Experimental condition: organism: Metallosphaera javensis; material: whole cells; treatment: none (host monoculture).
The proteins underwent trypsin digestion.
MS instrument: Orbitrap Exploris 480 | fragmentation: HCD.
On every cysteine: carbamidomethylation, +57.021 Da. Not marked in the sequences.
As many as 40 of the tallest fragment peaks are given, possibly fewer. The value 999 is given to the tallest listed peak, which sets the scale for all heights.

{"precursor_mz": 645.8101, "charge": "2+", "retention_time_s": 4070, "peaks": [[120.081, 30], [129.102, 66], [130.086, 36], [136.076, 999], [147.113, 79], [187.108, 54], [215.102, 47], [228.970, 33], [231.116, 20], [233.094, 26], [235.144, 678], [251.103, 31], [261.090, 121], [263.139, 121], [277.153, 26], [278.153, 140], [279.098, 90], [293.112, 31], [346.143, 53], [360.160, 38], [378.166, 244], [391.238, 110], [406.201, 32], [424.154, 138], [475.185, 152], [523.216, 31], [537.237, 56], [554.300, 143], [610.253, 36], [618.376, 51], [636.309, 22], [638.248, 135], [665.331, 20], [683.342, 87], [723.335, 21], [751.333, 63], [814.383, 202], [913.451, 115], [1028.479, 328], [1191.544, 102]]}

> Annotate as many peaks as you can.
y1 +K at 147.113, y2 +M at 278.153, y3 +L at 391.238, y4 +Y at 554.300, y5 +E at 683.342, y6 +M at 814.383, y7 +V at 913.451, y8 +D at 1028.479, y9 +Y at 1191.544, b2 +VY at 263.139, b3 +D at 378.166, y1-H2O at 129.102, y1-NH3 at 130.086, y5-H2O at 665.331, a2 at 235.144, int DV-CO at 187.108, int DV at 215.102, int VM at 231.116, int ME-CO at 233.094, int YD-CO at 251.103, int ME at 261.090, int YL at 277.153, int YD at 279.098, int EY at 293.112, int DVM at 346.143, int VME at 360.160, int MEY at 424.154, int DVME at 475.185, int MEYL at 537.237, immonium Y at 136.076

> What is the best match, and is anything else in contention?
VYDVMEYLMK
P(correct): 99%
Other possibilities: nothing close

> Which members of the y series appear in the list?
y1, y2, y3, y4, y5, y6, y7, y8 and y9.